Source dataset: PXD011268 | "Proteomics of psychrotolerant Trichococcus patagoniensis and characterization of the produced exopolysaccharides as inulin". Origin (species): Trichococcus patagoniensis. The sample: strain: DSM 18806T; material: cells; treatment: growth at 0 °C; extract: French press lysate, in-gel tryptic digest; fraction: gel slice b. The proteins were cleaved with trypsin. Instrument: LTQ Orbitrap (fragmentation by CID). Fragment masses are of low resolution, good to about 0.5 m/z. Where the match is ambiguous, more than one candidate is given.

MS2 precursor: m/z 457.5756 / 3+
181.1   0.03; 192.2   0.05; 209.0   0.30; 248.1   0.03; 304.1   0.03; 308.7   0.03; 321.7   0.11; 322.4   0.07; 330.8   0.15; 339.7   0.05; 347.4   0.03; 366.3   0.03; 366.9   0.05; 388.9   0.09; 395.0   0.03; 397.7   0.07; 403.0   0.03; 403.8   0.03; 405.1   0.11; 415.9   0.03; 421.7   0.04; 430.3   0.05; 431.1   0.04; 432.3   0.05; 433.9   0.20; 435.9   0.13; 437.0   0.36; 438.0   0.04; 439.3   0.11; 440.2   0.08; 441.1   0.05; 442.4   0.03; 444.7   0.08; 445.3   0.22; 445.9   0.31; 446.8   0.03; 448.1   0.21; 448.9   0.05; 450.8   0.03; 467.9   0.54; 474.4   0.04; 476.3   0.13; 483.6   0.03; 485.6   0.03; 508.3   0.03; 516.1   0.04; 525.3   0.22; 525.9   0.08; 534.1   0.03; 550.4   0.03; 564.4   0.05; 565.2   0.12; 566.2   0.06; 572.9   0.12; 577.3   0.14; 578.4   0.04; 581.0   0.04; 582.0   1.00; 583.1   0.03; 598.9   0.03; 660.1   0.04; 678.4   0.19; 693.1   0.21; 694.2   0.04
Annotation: 405.1 [y3], 476.3 [y4], 577.3 [y5], 678.4 [y6], 467.9 [y9 2+], 582.0 [y11 2+], 433.9 [y12 3+], 209.0 [b2], 437.0 [b4], 508.3 [b5], 565.2 [b6], 693.1 [b7], 448.1 [b9 2+], 572.9 [y11-H2O 2+], 439.3 [b9-H2O 2+], 525.3 [y10 2+ or b11-H2O 2+], 438.0 [b4 isotope], 578.4 [y5 isotope], 694.2 [b7 isotope]
Assignment: AHIDAGKTTATER (confident)
Mods: none; Theoretical neutral mass: 1369.6950 Da; Backbone bonds with an ion: 9 of 12; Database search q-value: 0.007; Protein match: Elongation factor G (fusA, A0A2T5IP98); Specificity: one end was not made by the enzyme; Order not shown by the fragments: I3-D4, T11-R13